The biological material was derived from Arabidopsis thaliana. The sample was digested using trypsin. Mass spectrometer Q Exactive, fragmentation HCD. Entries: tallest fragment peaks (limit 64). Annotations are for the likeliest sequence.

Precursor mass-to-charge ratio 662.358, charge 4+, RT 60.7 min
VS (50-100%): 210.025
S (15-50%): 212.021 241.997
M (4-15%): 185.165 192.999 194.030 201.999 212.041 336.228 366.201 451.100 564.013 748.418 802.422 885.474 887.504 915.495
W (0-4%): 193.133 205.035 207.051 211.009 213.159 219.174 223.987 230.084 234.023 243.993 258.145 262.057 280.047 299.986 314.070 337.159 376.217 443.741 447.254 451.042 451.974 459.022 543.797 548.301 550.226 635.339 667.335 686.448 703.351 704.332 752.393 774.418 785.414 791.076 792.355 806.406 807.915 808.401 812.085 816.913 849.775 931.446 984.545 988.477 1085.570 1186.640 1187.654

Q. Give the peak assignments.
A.
376.217	y3+
447.254	y4+
548.301	y5+
748.418	y7+
885.474	y8+
984.545	y9+
1186.640	y11+
667.335	y12++
752.393	y14++
816.913	y15++
812.085	y22+++
849.775	y23+++
213.159	b2+
802.422	b7+
915.495	b8+
258.145	y2-NH3+
366.201	y7-NH3++
635.339	y12-CH4SO++
807.915	y15-H2O++
808.401	y15-NH3++
185.165	a2+
774.418	a7+
887.504	a8+
1187.654	y11+ isotope

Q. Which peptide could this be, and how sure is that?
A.
* VINDRFGIVEGLM(ox)TTVHSITATQK 0.90

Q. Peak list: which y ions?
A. y3, y4, y5, y7, y8, y9, y11, y12, y14, y15, y22 and y23.

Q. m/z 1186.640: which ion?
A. The ion at m/z 1186.640 is y11+, corresponding to the last 11 residues (TTVHSITATQK), charge 1+.